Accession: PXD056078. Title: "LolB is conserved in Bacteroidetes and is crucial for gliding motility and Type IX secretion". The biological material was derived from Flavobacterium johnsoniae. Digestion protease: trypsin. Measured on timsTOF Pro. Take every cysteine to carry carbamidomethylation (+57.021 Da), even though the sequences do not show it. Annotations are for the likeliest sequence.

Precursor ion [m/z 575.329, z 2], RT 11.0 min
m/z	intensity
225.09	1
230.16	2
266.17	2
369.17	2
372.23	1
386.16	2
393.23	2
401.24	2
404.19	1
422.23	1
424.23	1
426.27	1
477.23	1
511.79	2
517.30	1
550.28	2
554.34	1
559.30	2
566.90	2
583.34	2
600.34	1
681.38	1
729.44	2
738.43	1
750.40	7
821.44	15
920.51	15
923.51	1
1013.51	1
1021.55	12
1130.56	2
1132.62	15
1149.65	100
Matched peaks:
422.23  y4
550.28  y5
750.40  y7
821.44  y8
920.51  y9
1021.55  y10
583.34  b6-NH3
1149.65  prec
Proposed sequence: KTVASLQTSSK (confidence 0.99)
Elemental formula: C48H88N14O18
Monoisotopic mass: 1148.6401 Da
Intensity explained: 75%
Bonds covered: 6 of 10
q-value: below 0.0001
Observed mass: 1148.643 Da
Order not shown by the fragments: S5-L6, T8-K11